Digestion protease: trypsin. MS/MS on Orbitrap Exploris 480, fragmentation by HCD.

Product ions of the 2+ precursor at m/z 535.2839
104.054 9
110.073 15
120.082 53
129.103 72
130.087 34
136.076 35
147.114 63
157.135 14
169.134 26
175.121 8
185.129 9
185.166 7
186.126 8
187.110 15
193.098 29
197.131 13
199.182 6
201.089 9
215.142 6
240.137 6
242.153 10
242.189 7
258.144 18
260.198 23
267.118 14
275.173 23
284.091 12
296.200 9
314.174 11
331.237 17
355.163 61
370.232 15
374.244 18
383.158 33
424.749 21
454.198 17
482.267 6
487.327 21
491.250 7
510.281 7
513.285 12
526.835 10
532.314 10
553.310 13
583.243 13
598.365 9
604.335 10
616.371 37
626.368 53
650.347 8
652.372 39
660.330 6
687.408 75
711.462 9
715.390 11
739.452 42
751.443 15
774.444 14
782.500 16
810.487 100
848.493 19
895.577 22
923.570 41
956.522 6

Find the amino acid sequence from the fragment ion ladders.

Precursor neutral mass is 1068.553 Da (m/z 535.2839, charge state 2+).

Beginning at water plus a proton (19.018), read the y ions from the C-terminus:
y1 147.114: +128.096 = K
y2 275.173: +128.059 = Q
y3 374.244: +99.071 = V
y4 487.327: +113.083 = L/I
y5 616.371: +129.044 = E
y6 687.408: +71.037 = A
MH+ minus the last y ion: 382.15 = an unread stretch

The b ladder begins at 1.007 (a proton) and is read from the N-terminus:
b 284.091: +283.084 = an unread stretch
b 383.158: +99.067 = V
b 454.198: +71.040 = A
b 583.243: +129.045 = E

Putting the steps together: <gap 283.084>VAELVQK. This is not a full sequence. Each L may be isoleucine.

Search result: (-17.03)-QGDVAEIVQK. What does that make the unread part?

283.084 = (-17.03)-QGD (calculated 283.080)
Total: 1068.545 Da calculated, 1068.553 Da from the precursor.

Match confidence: 0.99
Identified fragments: y1-H2O (129.103), y1-NH3 (130.087), y1 (147.114), y2-NH3 (258.144), y2 (275.173), b3 (284.091), internal AEI (314.174), a4 (355.163), y3 (374.244), b4 (383.158), b5 (454.198), y4 (487.327), b6 (583.243), y5-H2O (598.365), y5 (616.371), y6 (687.408)